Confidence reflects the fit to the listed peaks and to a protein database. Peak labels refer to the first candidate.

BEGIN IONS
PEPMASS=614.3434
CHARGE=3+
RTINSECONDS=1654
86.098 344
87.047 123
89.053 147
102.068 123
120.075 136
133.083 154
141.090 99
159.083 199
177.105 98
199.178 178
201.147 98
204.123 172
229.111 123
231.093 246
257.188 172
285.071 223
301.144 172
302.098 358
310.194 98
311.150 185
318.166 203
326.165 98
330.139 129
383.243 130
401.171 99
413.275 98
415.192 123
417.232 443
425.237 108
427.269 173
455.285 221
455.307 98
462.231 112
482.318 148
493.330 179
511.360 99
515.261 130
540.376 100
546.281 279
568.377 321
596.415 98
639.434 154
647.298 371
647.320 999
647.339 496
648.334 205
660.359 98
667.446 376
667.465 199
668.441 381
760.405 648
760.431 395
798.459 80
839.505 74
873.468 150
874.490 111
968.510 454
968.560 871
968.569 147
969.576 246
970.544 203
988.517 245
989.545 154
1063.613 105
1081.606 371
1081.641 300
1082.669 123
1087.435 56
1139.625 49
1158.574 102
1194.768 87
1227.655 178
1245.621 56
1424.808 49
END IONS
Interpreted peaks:
546.28: y5
647.34: y6
760.43: y7
988.52: y9
568.38: b5
667.45: b6
427.27: b7^2+
968.56: b8
1081.64: b9
1424.81: b12
1063.61: b9-18
86.10: imm L/I
Likeliest peptide: K[Carbamidomethyl]VGILVWDLITEVNGK
Posterior probability: 30%
Alternatives: [Carbamidomethyl]-KVGILVWDLITEVNGK (15%)
Positional isomers that this scan does not fully resolve.
Precursor neutral mass: 1840.008 Da

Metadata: Conditions of this sample: organism: Helicobacter pylori. Digest: trypsin.